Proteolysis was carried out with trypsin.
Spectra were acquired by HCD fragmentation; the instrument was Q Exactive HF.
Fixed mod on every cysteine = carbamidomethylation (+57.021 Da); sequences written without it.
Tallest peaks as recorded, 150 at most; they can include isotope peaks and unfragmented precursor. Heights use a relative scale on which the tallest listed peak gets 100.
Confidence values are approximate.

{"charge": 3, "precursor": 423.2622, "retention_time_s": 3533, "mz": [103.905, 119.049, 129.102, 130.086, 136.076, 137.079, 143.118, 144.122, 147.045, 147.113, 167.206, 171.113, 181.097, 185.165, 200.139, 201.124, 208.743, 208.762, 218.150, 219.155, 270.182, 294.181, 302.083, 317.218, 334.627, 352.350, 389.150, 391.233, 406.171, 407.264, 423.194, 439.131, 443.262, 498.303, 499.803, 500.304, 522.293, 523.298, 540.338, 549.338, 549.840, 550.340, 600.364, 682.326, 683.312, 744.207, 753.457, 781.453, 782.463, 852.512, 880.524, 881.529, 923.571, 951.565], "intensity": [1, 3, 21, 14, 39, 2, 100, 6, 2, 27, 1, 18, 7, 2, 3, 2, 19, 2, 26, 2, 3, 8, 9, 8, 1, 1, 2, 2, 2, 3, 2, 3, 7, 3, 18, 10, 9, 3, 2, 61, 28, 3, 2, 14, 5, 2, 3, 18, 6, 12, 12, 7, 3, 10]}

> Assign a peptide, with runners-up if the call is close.
GIVLREPSVVAK
Confidence: high, 99%

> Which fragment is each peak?
a_2+ at 143.118, y_10++ at 549.338, y_10++ M+1 at 549.840, y_1+ at 147.113, y_2+ at 218.150, y_1-H2O+ at 129.102, b_2+ at 171.113, y_9++ at 499.803, y_1-NH3+ at 130.086, y_9++ M+1 at 500.304, b_9+ at 951.565, y_3+ at 317.218, y_8++ at 443.262, a_2+ M+1 at 144.122, internal-VLRE at 498.303, b_3+ at 270.182, y_2-H2O+ at 200.139, a_9+ at 923.571, y_10++ M+2 at 550.340, y_2-NH3+ at 201.124, y_10-H2O++ at 540.338, y_2+ M+1 at 219.155

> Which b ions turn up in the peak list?
b2, b3 and b9.